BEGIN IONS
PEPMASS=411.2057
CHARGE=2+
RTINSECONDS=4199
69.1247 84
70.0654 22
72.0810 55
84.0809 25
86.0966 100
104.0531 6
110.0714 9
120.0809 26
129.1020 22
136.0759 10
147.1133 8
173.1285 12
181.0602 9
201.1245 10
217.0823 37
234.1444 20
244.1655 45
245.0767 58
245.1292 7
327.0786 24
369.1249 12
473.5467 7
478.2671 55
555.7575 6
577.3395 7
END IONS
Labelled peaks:
70.0654 → immonium P
72.0810 → immonium V
84.0809 → immonium K-NH3
120.0809 → immonium F
129.1020 → y1-H2O
147.1133 → y1
217.0823 → a2
234.1444 → y2
245.0767 → b2
245.1292 → internal PF
478.2671 → y4
577.3395 → y5
Proposed peptides: {"DEVPFSK": 0.98}
PTMs: none; Elemental formula: C37H56N8O13; Theoretical neutral mass: 820.3967 Da; Mass error: +0.2 ppm; Matched intensity: 51%; Bond coverage: 4 of 6; Protein: Heat shock protein 110 (hsp-110, Q05036); Position in protein: 426-432; Organism: Caenorhabditis elegans; Residues whose order the peaks leave open: D1-E2, P4-F5

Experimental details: The sample material stems from Caenorhabditis elegans. Conditions of this sample: material: whole animals, neuronal proteins labelled by TurboID; genotype: pan-neuronal pkc-1(A160E) gain of function; pan-neuronal TurboID; time: young adult; extract: streptavidin-enriched proteins, total peptides. Digestion protease: trypsin. Spectra were acquired by HCD fragmentation; the instrument was Q Exactive HF.